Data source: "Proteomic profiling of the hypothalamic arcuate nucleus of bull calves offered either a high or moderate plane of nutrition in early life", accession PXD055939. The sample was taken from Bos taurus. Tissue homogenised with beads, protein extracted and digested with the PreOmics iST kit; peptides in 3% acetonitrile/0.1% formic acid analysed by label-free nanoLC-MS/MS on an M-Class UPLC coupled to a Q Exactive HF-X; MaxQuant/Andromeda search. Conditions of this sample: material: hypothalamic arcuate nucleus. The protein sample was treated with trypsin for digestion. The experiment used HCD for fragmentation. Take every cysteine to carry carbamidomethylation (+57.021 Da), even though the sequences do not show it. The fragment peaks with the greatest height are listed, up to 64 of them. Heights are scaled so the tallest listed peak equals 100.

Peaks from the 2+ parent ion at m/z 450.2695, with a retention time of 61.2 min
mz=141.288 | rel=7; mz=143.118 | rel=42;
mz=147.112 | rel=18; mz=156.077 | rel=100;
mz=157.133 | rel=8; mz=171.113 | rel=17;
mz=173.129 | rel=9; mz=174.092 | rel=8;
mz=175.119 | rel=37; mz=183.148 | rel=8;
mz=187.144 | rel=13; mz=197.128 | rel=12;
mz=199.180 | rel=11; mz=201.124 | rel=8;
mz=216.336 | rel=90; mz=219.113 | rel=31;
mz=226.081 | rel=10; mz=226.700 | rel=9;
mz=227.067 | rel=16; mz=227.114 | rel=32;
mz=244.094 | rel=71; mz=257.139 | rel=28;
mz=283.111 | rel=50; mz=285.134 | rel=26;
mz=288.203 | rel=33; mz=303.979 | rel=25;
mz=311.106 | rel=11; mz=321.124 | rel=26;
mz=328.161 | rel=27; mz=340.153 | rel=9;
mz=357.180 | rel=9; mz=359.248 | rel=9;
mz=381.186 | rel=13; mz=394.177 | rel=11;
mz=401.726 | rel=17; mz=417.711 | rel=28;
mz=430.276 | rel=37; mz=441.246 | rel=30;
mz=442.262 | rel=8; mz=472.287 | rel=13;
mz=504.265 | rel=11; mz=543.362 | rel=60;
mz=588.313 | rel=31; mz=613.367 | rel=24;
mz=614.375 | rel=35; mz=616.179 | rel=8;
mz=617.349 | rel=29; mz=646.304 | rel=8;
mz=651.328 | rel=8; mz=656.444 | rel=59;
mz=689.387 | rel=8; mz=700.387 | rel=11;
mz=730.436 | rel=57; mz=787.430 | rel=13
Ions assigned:
y1+ +R	175.119
y2+ +I	288.203
y4+ +AA	430.276
y5+ +L	543.362
y6+ +L	656.444
b2+ +DQ	244.094
b3+ +L	357.180
b2-H2O+	226.081
b2-NH3+	227.067
b3-NH3+	340.153
Proposed sequence: DQLLAAIR (prob. 99%)
Error: +0.9 ppm | Intensity explained: 26% | Bond coverage: 5 of 7 | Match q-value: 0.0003 | Source protein: Leiomodin-1 (LMOD1, A4IFK3) | Organism: Bos taurus | Observed mass: 898.524 Da | Stretches of unproven order: D1-Q2